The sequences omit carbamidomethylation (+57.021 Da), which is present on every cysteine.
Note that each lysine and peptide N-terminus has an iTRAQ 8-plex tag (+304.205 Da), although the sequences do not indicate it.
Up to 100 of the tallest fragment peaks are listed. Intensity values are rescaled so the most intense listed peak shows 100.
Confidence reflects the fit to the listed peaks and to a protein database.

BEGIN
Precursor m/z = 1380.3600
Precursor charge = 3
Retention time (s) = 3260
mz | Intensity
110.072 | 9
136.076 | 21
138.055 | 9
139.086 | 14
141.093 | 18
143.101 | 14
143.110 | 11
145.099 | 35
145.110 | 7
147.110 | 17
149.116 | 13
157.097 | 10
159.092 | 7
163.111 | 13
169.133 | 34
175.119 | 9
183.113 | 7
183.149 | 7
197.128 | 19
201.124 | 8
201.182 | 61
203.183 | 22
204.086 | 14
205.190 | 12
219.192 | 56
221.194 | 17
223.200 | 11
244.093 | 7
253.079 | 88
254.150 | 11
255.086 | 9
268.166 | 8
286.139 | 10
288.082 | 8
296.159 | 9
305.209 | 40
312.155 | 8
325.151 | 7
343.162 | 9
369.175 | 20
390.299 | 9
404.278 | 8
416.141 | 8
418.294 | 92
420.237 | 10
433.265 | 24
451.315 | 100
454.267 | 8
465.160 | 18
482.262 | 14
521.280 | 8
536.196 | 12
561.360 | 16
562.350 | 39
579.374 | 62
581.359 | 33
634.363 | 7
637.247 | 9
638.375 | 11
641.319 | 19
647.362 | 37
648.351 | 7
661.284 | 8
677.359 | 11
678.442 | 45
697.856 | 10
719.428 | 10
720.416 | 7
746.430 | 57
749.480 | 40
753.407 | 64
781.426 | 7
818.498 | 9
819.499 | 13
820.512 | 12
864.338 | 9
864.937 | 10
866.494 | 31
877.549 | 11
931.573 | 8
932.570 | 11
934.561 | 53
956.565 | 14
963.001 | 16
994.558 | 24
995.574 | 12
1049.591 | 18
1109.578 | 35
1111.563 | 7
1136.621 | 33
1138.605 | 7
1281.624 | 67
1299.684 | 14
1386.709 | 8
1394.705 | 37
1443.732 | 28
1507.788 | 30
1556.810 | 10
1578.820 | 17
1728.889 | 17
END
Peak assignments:
  451.32 y1+
  579.37 y2+
  678.44 y3+
  749.48 y4+
  820.51 y5+
  877.55 y6+
  934.56 y7+
  1049.59 y8+
  1136.62 y9+
  1299.68 y10+
  1386.71 y11+
  1443.73 y12+
  1556.81 y13+
  1728.89 y15+
  864.94 y15++
  963.00 y17++
  418.29 b1+
  581.36 b2+
  638.38 b3+
  753.41 b4+
  866.49 b5+
  994.56 b6+
  1109.58 b7+
  1281.62 b9+
  1394.71 b10+
  1507.79 b11+
  1578.82 b12+
  562.35 y2-NH3+
  390.30 a1+
  157.10 internal-VG
  169.13 internal-PV-CO
  197.13 internal-PV
  244.09 internal-QD
  254.15 internal-PVG
  286.14 internal-GDI
  288.08 internal-DGD
  312.16 internal-DPV
  343.16 internal-GN(deam)LG
  369.18 internal-DPVG
  416.14 internal-QDGD
  482.26 internal-PVGN(deam)L
  136.08 Y immonium
Ranking:
  IYGDIQDGDLLATANSFDPVGN(deam)LGSYSDGGAAVQK isolated at M+1, 0.70
  IYGDIQDGDLLATAN(deam)SFDPVGN(deam)LGSYSDGGAAVQK, 0.15
  none of these, 0.15
The extra dalton could be deamidation or an isotope peak.
Measured neutral mass: 4138.058 Da (M+1 peak)

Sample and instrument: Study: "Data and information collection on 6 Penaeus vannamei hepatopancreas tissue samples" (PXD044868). Sample from Penaeus vannamei. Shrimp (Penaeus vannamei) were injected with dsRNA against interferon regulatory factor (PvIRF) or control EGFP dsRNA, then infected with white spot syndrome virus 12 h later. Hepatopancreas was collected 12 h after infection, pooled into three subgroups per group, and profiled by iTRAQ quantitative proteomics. Experimental condition: material: hepatopancreas; treatment: white spot syndrome virus infection; time: 12 h post infection. Proteins were proteolysed with trypsin. For these measurements the instrument was Q Exactive HF.